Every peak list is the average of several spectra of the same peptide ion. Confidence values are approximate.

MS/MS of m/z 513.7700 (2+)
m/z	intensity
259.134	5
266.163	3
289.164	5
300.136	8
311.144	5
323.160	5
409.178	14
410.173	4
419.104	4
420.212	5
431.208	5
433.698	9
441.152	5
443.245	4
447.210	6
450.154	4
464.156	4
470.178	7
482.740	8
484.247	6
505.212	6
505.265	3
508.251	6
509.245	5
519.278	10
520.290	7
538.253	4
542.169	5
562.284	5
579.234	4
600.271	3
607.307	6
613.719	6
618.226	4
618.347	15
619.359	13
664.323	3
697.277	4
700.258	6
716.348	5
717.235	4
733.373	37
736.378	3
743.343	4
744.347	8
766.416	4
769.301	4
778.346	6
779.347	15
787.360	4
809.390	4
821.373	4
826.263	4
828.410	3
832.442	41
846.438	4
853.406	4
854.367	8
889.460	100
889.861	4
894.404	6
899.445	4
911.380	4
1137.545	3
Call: HGVDVVSGTR
Probability correct: 99%
Intensity explained: 49%; Residues the ladder does not order: S7-R10
Peaks accounted for: 259.134 = y2-NH3 | 266.163 = a3 | 409.178 = b4 | 420.212 = y4 | 508.251 = b5 | 519.278 = y5 | 520.290 = y5+i | 607.307 = b6 | 618.347 = y6 | 716.348 = y7-NH3 | 733.373 = y7 | 832.442 = y8 | 889.460 = y9

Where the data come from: The sample analysed here came from Zea mays. Frag. method: CID.